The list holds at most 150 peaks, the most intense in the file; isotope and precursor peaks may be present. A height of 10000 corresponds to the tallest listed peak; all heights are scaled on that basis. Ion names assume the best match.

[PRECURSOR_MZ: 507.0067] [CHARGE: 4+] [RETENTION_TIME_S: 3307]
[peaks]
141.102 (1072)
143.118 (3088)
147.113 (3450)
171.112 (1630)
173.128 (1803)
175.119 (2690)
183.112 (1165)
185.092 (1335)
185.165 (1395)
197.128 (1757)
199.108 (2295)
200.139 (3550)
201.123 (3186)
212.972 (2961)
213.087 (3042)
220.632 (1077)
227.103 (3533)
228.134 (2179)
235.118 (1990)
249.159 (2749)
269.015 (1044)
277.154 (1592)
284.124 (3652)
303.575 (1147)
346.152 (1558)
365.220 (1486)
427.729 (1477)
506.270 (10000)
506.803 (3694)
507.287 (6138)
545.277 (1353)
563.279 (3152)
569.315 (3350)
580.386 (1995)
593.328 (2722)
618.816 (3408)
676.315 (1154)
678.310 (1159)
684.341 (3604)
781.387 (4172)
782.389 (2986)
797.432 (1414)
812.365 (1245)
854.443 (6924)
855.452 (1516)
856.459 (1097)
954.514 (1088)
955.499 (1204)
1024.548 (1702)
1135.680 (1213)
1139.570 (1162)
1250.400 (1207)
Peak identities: 175.119 -> y1; 228.134 -> int(AVG); 249.159 -> a2; 277.154 -> b2; 284.124 -> int(PDA); 427.729 -> y8 2+; 545.277 -> b5-H2O; 563.279 -> b5; 569.315 -> y5; 618.816 -> y12 2+; 684.341 -> y6; 797.432 -> y7; 854.443 -> y8; 855.452 -> y8 iso1; 856.459 -> y8 iso2; 1024.548 -> y10; 1139.570 -> y11
Proposed peptides:
- YLGTQPEPDAVGLDSGHIR, probability 99%
Calculated mass: 2023.9963 Da
Error: +0.7 ppm
Intensity explained: 34%
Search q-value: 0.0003
From protein: Thiosulfate sulfurtransferase (TST, P00586)
Measured neutral mass: 2023.998 Da
Stretches of unproven order: Y1-L2, G3-Q5, P6-E7, A10-V11, S15-I18

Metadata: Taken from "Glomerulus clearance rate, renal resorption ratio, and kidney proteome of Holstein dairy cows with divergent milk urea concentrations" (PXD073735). The sample material stems from Bos taurus. Recorded for this sample: strain: German Holstein; material: kidney cortex and medulla; medium: total mixed ration, 15% crude protein. The proteins were cleaved with trypsin. Data were collected on Q Exactive HF.